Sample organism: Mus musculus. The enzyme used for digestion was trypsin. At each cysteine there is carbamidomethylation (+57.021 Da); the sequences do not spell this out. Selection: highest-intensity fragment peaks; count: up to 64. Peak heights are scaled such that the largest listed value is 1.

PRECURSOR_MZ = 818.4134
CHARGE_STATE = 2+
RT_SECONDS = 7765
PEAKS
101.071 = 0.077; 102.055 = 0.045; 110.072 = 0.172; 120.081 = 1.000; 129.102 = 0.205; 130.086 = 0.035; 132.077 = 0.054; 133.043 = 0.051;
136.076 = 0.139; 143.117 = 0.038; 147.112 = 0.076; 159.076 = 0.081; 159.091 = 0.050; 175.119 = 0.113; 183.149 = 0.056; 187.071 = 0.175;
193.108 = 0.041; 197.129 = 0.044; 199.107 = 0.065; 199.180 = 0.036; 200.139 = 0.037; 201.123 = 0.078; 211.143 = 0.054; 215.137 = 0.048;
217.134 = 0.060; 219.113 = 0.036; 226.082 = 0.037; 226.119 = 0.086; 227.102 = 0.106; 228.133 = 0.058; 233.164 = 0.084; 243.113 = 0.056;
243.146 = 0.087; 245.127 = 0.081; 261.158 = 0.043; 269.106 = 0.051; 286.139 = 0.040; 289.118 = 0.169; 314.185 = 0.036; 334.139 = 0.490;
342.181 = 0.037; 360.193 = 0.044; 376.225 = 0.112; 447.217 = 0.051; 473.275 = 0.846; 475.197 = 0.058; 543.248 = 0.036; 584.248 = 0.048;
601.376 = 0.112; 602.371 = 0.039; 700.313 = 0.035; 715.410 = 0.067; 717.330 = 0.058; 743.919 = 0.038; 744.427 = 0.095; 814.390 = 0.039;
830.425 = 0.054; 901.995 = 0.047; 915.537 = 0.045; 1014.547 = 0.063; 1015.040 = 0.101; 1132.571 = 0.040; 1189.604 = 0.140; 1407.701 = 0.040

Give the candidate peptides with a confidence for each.
DAFLGGCSLNKPPFL
Confidence in the match: 0.99

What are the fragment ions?
Imm-F: 120.08
Imm-C(cam): 133.04
a2+: 159.08
b2+: 187.07
internal LN-CO: 200.14
internal SL: 201.12
internal PF-CO: 217.13
internal AF: 219.11
internal LN: 228.13
internal NK: 243.15
internal PF: 245.13
y2-H2O+: 261.16
b3+: 334.14
internal PPF: 342.18
y3+: 376.23
b4+: 447.22
y4+: 473.28
internal CSLN: 475.20
b6-H2O+: 543.25
y5+: 601.38
y6+: 715.41
y8+: 915.54
y10+: 1132.57
y11+: 1189.60

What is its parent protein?
Laminin subunit alpha-3 (Lama3, Q61789), residues 2917 to 2931.

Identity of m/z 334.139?
At m/z 334.139: b3+, corresponding to the first 3 residues (DAF), charge 1+.